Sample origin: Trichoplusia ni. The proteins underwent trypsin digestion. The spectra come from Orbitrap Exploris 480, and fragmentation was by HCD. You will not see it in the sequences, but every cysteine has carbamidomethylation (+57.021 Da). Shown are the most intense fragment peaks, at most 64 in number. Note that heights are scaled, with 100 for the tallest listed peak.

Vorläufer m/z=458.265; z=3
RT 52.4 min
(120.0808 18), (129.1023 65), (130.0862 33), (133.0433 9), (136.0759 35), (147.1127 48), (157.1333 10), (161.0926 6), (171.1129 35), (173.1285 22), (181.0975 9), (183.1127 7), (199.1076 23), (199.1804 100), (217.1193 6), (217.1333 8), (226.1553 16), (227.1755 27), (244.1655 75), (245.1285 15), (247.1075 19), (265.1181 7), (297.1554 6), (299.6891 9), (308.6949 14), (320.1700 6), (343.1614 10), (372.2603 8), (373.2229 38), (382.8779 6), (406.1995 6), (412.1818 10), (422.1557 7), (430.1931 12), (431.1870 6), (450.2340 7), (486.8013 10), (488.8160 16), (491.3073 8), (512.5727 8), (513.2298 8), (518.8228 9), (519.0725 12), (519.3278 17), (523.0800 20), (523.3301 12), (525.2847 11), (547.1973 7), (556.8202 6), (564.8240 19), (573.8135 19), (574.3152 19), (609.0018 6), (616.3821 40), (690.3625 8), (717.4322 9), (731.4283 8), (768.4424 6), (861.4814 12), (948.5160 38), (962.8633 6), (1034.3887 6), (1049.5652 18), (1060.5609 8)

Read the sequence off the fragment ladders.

Precursor (3+) at m/z 458.265: neutral mass 1371.773 Da.

With water plus a proton (19.018) as the starting point, the y ladder from the C-terminus reads:
y1 147.1127: +128.0949 = K
y2 244.1655: +97.0528 = P
y3 372.2603: +128.0948 = K
y4 519.3278: +147.0675 = F
y5 616.3821: +97.0543 = P
y6 717.4322: +101.0501 = T
y8 861.4814: +144.0492 = a gap that could be G + S
y9 948.5160: +87.0346 = S
y10 1049.5652: +101.0492 = T
Delta mass, final y ion to intact peptide (MH+): 323.22 = a stretch that the mass alone does not identify

From these steps alone: [gap 323.22]TS[gap 144.0492]TPFKPK.

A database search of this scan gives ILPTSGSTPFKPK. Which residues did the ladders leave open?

323.22 = ILP (calculated 323.221)
144.0492 = GS (calculated 144.053)
The peptide's calculated mass is 1371.776 Da.

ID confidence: firm
Peak labels:
Imm-F 120.08
y1-H2O 129.10
y1-NH3 130.09
y1 147.11
int(PT-CO) 171.11
int(PT-H2O) 181.10
int(PT) 199.11
a2 199.18
int(PF-CO) 217.13
y2-H2O 226.16
b2 227.18
y2 244.17
int(PF) 245.13
y5^2 308.69
int(PTSG) 343.16
y3 372.26
int(PFK) 373.22
y11^3 382.88
int(PTSGS) 430.19
y4 519.33
y10^2 525.28
y11^2 573.81
y11^2 M+1 574.32
y5 616.38
y6 717.43
y8 861.48
y9 948.52
y10 1049.57